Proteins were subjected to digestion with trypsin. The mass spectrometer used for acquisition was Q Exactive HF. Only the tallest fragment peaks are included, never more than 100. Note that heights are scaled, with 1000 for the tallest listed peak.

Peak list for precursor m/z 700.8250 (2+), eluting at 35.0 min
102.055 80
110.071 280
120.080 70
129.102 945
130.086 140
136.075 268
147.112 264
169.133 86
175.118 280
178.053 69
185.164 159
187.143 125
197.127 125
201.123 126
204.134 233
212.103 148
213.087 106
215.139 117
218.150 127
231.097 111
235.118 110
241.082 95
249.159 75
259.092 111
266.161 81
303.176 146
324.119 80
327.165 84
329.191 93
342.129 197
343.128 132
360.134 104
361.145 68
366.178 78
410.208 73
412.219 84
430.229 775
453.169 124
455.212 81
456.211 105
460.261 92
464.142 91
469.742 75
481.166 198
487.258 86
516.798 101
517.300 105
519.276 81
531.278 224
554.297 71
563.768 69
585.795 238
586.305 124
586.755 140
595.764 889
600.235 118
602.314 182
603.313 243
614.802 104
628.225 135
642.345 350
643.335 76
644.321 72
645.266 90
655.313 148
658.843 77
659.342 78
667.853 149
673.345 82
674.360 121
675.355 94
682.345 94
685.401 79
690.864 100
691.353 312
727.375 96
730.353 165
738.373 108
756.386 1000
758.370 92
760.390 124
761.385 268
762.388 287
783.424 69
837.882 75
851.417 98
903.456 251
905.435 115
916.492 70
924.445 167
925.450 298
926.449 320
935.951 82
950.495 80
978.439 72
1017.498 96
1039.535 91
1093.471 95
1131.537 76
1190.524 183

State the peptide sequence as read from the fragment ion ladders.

Precursor record: m/z 700.8250 | charge 2+ | neutral mass 1399.635 Da.

From the C-terminus, the y series, with water plus one proton (19.018) as its origin:
y1 147.112: +128.094 = K
y2 204.134: +57.022 = G
y4 430.229: +226.095 = tentatively E + P, order unknown
y5 531.278: +101.049 = T
y6 659.342: +128.064 = Q
y7 756.386: +97.044 = P
y8 903.456: +147.070 = F
y9 1017.498: +114.042 = N
y10 1131.537: +114.039 = N
Subtracting the last y ion from MH+: 269.11 = residues not identified by this step

Putting the steps together: (269.11 Da)NNFPQT(226.095 Da)GK. This is not a full sequence.

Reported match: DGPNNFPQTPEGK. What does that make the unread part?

- DGP: calculated 269.101, observed 269.11
- PE: calculated 226.095, observed 226.095
The peptide's calculated mass is 1399.637 Da.

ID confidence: 99%
Interpreted peaks: 147.112 [y1], 204.134 [y2], 430.229 [y4], 531.278 [y5], 659.342 [y6], 756.386 [y7], 903.456 [y8], 1017.498 [y9], 1131.537 [y10], 614.802 [y11(2+)], 645.266 [b6], 129.102 [y1-H2O], 130.086 [y1-NH3], 412.219 [y4-H2O], 738.373 [y7-H2O], 481.166 [b5-NH3], 327.165 [PQT internal], 456.211 [QTPE internal], 102.055 [imm E], 120.080 [imm F]